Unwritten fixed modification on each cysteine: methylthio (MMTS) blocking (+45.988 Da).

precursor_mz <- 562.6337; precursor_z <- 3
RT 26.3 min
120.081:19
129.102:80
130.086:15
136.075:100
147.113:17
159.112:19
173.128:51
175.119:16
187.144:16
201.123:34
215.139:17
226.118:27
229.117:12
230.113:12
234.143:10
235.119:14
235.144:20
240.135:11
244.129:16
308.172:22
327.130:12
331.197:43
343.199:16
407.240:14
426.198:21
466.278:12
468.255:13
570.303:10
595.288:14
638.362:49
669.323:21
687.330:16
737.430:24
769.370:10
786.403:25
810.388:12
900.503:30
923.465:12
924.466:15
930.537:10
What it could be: {"DKVN[Deamidated]GATVYVGIHPSK": "fairly confident, 90%"}
Chemical formula: C75H120N20O24
Theoretical neutral mass: 1684.8784 Da
Share of listed intensity explained: 73%
Bonds covered: 10 of 15
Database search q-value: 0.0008
Precursor neutral mass: 1684.879 Da
Labelled peaks: immonium Y (136.075), y1-18 (129.102), int(TV-28) (173.128), y6 (638.362), y3 (331.197), int(TV) (201.123), y8 (900.503), b2-18 (226.118), b8 (786.403), y7 (737.430), int(GIH) (308.172), b7-18 (669.323), y1 (147.113), b7 (687.330), b2 (244.129), b3 (343.199), y1-17 (130.086), int(HP) (235.119), int(VGIH) (407.240), y4 (468.255), int(GAT) (230.113), b8-17 (769.370), y2 (234.143)

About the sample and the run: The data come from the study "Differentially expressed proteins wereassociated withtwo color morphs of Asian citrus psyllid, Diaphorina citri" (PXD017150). The sample derives from Diaphorina citri. Proteins were proteolysed with trypsin. MS instrument: Q Exactive.